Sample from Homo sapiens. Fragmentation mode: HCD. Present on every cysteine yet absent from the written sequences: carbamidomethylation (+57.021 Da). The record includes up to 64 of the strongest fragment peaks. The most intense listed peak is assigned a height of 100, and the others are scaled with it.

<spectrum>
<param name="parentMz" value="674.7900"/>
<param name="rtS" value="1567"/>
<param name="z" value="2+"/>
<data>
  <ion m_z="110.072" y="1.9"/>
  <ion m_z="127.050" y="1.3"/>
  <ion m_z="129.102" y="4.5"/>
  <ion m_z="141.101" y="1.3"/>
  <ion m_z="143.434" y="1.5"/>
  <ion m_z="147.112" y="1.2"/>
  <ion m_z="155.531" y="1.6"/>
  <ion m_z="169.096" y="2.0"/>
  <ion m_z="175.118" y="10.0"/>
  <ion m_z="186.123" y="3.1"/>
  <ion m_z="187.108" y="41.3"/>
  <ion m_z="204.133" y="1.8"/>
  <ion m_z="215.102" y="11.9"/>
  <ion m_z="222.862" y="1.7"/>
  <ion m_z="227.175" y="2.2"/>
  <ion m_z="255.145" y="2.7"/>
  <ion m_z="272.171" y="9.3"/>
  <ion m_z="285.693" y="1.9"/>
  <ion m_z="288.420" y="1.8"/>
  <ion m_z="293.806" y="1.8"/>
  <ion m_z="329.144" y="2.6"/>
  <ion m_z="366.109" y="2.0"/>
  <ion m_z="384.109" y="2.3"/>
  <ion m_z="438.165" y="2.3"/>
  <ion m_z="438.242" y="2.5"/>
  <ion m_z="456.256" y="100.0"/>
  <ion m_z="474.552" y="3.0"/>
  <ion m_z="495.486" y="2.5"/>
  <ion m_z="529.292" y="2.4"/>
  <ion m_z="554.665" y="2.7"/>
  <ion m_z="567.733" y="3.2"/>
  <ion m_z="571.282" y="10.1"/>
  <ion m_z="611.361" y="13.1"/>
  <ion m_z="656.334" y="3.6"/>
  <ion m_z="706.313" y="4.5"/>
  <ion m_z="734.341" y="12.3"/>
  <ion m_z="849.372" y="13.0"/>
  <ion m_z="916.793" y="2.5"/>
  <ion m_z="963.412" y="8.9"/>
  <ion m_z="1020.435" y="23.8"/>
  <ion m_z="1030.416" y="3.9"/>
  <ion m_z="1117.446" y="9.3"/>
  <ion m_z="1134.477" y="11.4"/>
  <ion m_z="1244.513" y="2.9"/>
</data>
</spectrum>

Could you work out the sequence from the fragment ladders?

Charge 2+ and m/z 674.7900 put the neutral mass of the precursor at 1347.565 Da.

We read the y series from the C-terminus, starting from water plus a proton (19.018):
y1 175.118: +156.100 = R
y2 272.171: +97.053 = P
y4 456.256: +184.085 = a gap that fits P + S (order open)
y5 571.282: +115.026 = D
y6 734.341: +163.059 = Y
y7 849.372: +115.031 = D
y8 963.412: +114.040 = N
y9 1020.435: +57.023 = G
y10 1134.477: +114.042 = N
Subtract the last y ion from the whole peptide (MH+): 214.10 = a gap that fits D + V (order open)

The b ladder begins at 1.007 (a proton) and is read from the N-terminus:
b2 215.102: +214.095 = a gap that fits D + V (order open)
b3 329.144: +114.042 = N

That gives <214.095>NGNDYD<184.085>PR; these steps do not settle the rest.

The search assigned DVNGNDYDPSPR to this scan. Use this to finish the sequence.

DV weighs 214.095, for the gap of 214.095.
PS weighs 184.085, for the gap of 184.085.
Peptide mass: 1347.569 Da (calculated).

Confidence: almost certain, 99%
Explained peaks:
m/z 456.256: y4
m/z 187.108: a2
m/z 1020.435: y9
m/z 849.372: y7
m/z 734.341: y6
m/z 215.102: b2
m/z 1134.477: y10
m/z 571.282: y5
m/z 175.118: y1
m/z 272.171: y2
m/z 1117.446: y10-NH3
m/z 963.412: y8
m/z 255.145: y2-NH3
m/z 329.144: b3
m/z 438.242: y4-H2O